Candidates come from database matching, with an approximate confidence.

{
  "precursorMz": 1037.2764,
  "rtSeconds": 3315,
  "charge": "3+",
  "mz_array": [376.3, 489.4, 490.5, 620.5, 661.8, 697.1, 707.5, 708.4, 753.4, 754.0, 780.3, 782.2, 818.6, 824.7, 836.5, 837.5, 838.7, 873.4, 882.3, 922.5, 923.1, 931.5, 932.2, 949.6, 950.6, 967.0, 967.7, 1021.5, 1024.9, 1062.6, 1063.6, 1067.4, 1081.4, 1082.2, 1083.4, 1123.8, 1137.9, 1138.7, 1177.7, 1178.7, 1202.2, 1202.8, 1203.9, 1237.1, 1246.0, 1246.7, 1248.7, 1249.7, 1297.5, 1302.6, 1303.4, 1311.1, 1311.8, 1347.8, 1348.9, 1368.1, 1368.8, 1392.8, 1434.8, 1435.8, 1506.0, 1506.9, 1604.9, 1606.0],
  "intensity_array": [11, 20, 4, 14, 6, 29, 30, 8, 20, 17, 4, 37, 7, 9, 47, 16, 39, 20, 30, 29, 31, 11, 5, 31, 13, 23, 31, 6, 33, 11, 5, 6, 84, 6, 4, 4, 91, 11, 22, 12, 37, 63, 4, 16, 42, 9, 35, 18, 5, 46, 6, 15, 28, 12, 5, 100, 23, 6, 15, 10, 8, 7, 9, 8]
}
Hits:
1. [TMT6plex]-LK[TMT6plex]GYTNWAIGLSVADLIESMLK[TMT6plex] (prob. 99%)
PTMs: a TMT 6/10/11-plex tag on the N-terminus, a TMT 6/10/11-plex tag on K2 and a TMT 6/10/11-plex tag on K22
Chemical formula: C135[13C]12H240N29[15N]3O38S
Theoretical neutral mass: 3108.7866 Da
Mass error: +6.7 ppm
Bond coverage: 14 of 21
From protein: L-lactate dehydrogenase B chain (LDHB, P07195)
Position in protein: 245-266
Species: Homo sapiens
Marked peaks: y1 376.3; y2 489.4; y2 13C 490.5; y3 620.5; b8 2+ 697.1; y4 707.5; y4 13C 708.4; b9 2+ 753.4; b10 2+ 782.2; y5-H2O 818.6; y5 836.5; y5 13C 837.5; b11 2+ 838.7; b12 2+ 882.3; b13-H2O 2+ 922.5; b13 2+ or y6-H2O 931.5; y6 949.6; y6 13C 950.6; b14 2+ 967.0; b15 2+ 1024.9; y7 1062.6; y7 13C 1063.6; b16 2+ 1081.4; b17 2+ 1137.9; y8 1177.7; y8 13C 1178.7; b18 2+ 1202.2; b19 2+ 1246.0; y9 1248.7; y9 13C 1249.7; b20 2+ 1311.1; y10 1347.8; y10 13C 1348.9; b21 2+ 1368.1; b8 1392.8; y11 1434.8; y11 13C 1435.8; b9 1506.0; b9 13C 1506.9; y13 1604.9; y13 13C 1606.0

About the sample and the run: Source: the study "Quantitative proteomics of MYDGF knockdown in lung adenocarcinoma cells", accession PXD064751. The analysed material came from Homo sapiens. Protease: trypsin. Instrument: Orbitrap Fusion Lumos, CID. Low-resolution MS/MS; allow 0.5 m/z on fragment masses.